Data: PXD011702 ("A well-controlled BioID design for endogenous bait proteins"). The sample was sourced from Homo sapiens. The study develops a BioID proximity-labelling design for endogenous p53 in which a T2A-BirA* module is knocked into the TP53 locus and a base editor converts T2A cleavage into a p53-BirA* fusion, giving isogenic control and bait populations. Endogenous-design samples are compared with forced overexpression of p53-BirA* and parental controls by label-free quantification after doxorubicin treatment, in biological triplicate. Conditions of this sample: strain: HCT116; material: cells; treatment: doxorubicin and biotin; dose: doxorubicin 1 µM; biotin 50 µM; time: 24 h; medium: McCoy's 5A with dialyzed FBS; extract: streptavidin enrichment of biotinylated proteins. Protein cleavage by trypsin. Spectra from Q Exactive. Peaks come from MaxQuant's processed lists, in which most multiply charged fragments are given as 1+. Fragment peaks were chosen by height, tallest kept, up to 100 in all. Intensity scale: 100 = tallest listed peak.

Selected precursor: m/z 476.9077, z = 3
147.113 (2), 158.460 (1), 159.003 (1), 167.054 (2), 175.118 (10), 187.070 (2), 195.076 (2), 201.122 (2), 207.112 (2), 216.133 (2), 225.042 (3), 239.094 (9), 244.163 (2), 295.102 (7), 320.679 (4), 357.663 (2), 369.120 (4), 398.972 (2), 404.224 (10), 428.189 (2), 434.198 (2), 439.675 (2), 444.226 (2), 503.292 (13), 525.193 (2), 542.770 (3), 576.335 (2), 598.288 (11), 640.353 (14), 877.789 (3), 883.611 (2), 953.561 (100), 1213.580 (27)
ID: SKEEESVHVTQR [99%]
Modifications: none; Formula: C58H97N19O23; Bond coverage: 6 of 11; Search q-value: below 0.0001; Protein match: Origin recognition complex subunit 3 (ORC3, Q9UBD5); Species: Homo sapiens; Measured neutral mass: 1427.701 Da
Fragment ions: 175.12 [y1], 404.22 [y3], 503.29 [y4], 640.35 [y5], 320.68 [y5^2], 542.77 [y9^2], 1213.58 [y10], 216.13 [b2], 598.29 [y10-H2O^2]